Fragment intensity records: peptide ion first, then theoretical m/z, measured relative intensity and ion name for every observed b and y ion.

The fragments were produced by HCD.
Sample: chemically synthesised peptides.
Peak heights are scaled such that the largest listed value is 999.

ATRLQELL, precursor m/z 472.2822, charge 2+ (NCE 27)
132.102	280	y1
173.092	20	b2
245.186	130	y2
285.672	30	b5²⁺
329.193	30	b3
350.193	220	b6²⁺
406.735	100	b7²⁺
442.277	30	b4
570.336	180	b5
699.378	999	b6
771.472	20	y6
812.462	529	b7

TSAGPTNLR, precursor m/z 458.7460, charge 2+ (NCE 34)
175.119	100	y1
189.087	270	b2
260.124	20	b3
288.203	50	y2
300.677	360	y5²⁺
317.146	20	b4
329.188	100	y6²⁺
364.706	10	y7²⁺
402.246	80	y3
503.294	170	y4
600.346	509	y5
657.368	999	y6
728.405	919	y7
815.437	150	y8

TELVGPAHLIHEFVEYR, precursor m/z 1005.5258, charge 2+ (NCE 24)
175.119	110	y1
231.098	160	b2
338.182	450	y2
344.182	310	b3
443.250	90	b4
467.225	110	y3
500.271	50	b5
566.293	50	y4
668.361	70	b7
671.849	70	y10²⁺
713.362	190	y5
755.894	490	y12²⁺
784.404	999	y13²⁺
805.420	200	b8
833.939	440	y14²⁺
842.404	150	y6
890.481	599	y15²⁺
918.504	250	b9
955.002	20	y16²⁺
979.463	380	y7
1031.588	240	b10
1092.547	270	y8
1168.647	90	b11
1205.631	220	y9
1297.690	80	b12
1342.690	150	y10
1444.758	30	b13
1510.780	150	y12
1543.827	30	b14
1567.802	240	y13
1666.870	30	y14
1672.869	160	b15
1835.933	40	b16

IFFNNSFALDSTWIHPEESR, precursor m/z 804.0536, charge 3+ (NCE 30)
175.119	50	y1
261.160	430	b2
262.151	120	y2
377.678	60	y6²⁺
391.194	60	y3
408.228	40	b3
520.236	40	y4
522.271	10	b4
527.259	40	y8²⁺
577.783	40	y9²⁺
617.289	999	y5
621.299	110	y10²⁺
678.813	110	y11²⁺
735.355	160	y12²⁺
754.348	709	y6
770.873	210	y13²⁺
844.407	120	y14²⁺
867.432	240	y7
870.414	20	b7
887.923	110	y15²⁺
944.945	80	y16²⁺
945.962	20	b16²⁺
1001.966	120	y17²⁺
1053.511	150	y8
1075.500	80	y18²⁺
1149.035	20	y19²⁺
1154.559	80	y9
1241.591	130	y10
1356.618	150	y11
1357.642	100	b12
1469.702	70	y12
1540.739	60	y13

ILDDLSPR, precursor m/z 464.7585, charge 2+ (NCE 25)
227.175	210	b2
272.172	20	y2
342.202	30	b3
359.204	80	y3
408.217	20	y7²⁺
457.229	30	b4
472.288	130	y4
587.315	140	y5
702.342	999	y6
815.426	270	y7

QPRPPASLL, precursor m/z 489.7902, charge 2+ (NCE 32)
132.102	881	y1
245.186	509	y2
367.701	39	b7²⁺
382.220	59	b3
424.243	313	b8²⁺
597.361	176	y6
647.362	176	b6
734.394	999	b7
753.462	118	y7
847.478	353	b8
850.515	137	y8

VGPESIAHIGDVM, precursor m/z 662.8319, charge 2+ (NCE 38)
150.058	999	y1
157.097	200	b2
249.127	340	y2
254.150	90	b3
336.163	30	y6²⁺
383.193	90	b4
396.206	20	b8²⁺
421.175	10	y4
534.259	130	y5
538.772	60	b11²⁺
584.787	180	y11²⁺
654.346	10	b7
671.318	569	y6
742.355	360	y7
791.405	130	b8
855.439	140	y8
904.489	90	b9
942.471	519	y9
961.510	20	b10
1071.514	270	y10
1076.537	280	b11
1168.567	50	y11
1175.605	20	b12
1225.588	150	y12

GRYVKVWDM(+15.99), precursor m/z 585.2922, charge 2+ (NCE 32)
166.053	569	y1
214.130	120	b2
281.080	729	y2
352.216	140	b6²⁺
377.193	70	b3
445.256	300	b7²⁺
467.159	310	y3
476.262	290	b4
502.769	759	b8²⁺
566.228	50	y4
604.357	919	b5
694.323	90	y5
703.425	999	b6
793.391	20	y6
889.504	460	b7
956.455	40	y7
1004.531	350	b8

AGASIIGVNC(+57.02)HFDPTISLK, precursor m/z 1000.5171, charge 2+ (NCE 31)
147.113	170	y1
200.103	70	b3
260.197	130	y2
287.135	210	b4
347.229	400	y3
400.219	280	b5
460.313	50	y4
513.303	40	b6
570.325	50	b7
658.413	999	y6
744.369	290	y13²⁺
773.440	190	y7
800.911	300	y14²⁺
857.453	100	y15²⁺
900.969	40	y16²⁺
920.509	170	y8
1057.568	190	y9
1080.526	50	b11
1217.598	170	y10
1227.594	50	b12
1331.641	360	y11
1342.621	390	b13
1430.710	70	y12
1487.731	579	y13
1600.815	230	y14